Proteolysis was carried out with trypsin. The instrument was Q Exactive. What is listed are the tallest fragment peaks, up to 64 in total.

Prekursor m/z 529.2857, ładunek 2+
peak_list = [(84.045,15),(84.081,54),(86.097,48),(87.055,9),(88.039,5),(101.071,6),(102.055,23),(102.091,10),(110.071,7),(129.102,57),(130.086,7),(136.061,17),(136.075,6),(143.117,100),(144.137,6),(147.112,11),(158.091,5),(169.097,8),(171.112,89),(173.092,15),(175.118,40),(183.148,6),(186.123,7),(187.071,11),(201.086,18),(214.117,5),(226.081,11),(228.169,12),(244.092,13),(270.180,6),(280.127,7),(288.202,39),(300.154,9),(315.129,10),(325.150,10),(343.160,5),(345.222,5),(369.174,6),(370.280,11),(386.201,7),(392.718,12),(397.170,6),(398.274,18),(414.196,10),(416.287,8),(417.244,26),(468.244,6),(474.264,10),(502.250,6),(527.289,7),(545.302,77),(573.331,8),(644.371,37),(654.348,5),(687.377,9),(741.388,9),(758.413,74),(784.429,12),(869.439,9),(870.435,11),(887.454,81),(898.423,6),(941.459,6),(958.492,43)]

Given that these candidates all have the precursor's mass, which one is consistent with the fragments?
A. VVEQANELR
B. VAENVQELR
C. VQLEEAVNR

B, sequence VAENVQELR. Matched b and y ions per candidate: 5 for A, 11 for B and 2 for C.

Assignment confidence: 99%
Marked peaks:
m/z 175.118: y1
m/z 288.202: y2
m/z 417.244: y3
m/z 545.302: y4
m/z 644.371: y5
m/z 758.413: y6
m/z 887.454: y7
m/z 958.492: y8
m/z 171.112: b2
m/z 300.154: b3
m/z 414.196: b4
m/z 158.091: y1-17
m/z 527.289: y4-18
m/z 741.388: y6-17
m/z 869.439: y7-18
m/z 870.435: y7-17
m/z 941.459: y8-17
m/z 397.170: b4-17
m/z 143.117: a2
m/z 386.201: a4
m/z 173.092: internal AE-28
m/z 186.123: internal NV-28
m/z 201.086: internal AE
m/z 214.117: internal NV
m/z 226.081: internal EN-18
m/z 244.092: internal EN
m/z 315.129: internal AEN
m/z 325.150: internal ENV-18
m/z 343.160: internal ENV
m/z 84.045: immonium E-18
m/z 86.097: immonium L/I
m/z 87.055: immonium N
m/z 101.071: immonium Q
m/z 102.055: immonium E